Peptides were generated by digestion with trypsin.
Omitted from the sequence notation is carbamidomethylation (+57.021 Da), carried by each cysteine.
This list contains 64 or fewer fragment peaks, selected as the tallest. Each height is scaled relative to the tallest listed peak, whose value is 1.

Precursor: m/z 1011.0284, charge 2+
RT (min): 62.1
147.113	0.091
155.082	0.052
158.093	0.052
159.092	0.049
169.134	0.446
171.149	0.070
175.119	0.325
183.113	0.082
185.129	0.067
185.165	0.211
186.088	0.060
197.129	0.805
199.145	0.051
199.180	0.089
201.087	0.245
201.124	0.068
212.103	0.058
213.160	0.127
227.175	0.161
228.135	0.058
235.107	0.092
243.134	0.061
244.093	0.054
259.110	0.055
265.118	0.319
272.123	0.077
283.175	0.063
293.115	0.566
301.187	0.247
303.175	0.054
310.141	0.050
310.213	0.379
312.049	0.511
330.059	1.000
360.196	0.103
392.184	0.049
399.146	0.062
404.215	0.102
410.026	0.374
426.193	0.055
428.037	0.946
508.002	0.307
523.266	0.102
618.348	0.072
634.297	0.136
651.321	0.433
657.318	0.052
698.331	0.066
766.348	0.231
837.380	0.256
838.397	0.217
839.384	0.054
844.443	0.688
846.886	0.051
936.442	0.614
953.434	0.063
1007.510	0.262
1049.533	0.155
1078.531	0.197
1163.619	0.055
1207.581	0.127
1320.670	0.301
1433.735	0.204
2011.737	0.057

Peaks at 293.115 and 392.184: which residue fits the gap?
The spacing comes out at 99.069. That corresponds to valine (V), residue mass 99.068.

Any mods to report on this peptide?
No, none.

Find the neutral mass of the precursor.
By the relation M = (m/z − 1.00728) × 2, M is 2020.042 Da.

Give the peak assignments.
844.443 [y8], 293.115 [b2], 310.213 [int. PVI], 265.118 [a2], 1320.670 [y12], 1007.510 [y9], 1078.531 [y10], 1207.581 [y11], 404.215 [y4], 147.113 [y1], 618.348 [y6], 392.184 [b3]

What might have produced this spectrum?
YEVPVIIEAYPETLAGEK
Reliability: secure, 99%

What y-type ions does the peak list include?
y1, y4, y6, y8, y9, y10, y11 and y12.

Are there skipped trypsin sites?
The peptide contains none.

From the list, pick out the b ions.
b2 and b3.